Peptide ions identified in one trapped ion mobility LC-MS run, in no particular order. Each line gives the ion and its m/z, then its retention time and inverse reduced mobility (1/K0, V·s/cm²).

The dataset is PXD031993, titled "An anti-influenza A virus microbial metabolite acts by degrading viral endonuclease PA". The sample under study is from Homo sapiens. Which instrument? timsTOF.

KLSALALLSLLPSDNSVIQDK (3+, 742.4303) RT 83.5 min; 1/K0 = 0.922
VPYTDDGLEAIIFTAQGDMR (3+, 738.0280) RT 83.4 min; 1/K0 = 1.008
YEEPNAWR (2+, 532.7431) RT 23.2 min; 1/K0 = 0.856
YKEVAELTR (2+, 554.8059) RT 15.2 min; 1/K0 = 0.917
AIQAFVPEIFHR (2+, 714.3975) RT 63.2 min; 1/K0 = 1.056
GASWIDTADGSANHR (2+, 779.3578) RT 24.9 min; 1/K0 = 1.059
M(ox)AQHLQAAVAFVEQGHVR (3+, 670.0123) RT 38.9 min; 1/K0 = 0.972
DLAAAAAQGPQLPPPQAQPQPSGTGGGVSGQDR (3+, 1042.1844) RT 43.5 min; 1/K0 = 1.056
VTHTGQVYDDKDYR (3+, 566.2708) RT 8.6 min; 1/K0 = 0.869
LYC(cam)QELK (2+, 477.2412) RT 17.1 min; 1/K0 = 0.850
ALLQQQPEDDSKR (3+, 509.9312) RT 12.8 min; 1/K0 = 0.800
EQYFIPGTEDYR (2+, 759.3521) RT 46.7 min; 1/K0 = 1.026
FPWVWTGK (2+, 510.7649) RT 65.4 min; 1/K0 = 0.831
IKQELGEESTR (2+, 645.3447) RT 8.3 min; 1/K0 = 0.951
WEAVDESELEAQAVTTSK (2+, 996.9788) RT 49.9 min; 1/K0 = 1.167
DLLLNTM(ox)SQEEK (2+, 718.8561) RT 34.3 min; 1/K0 = 0.992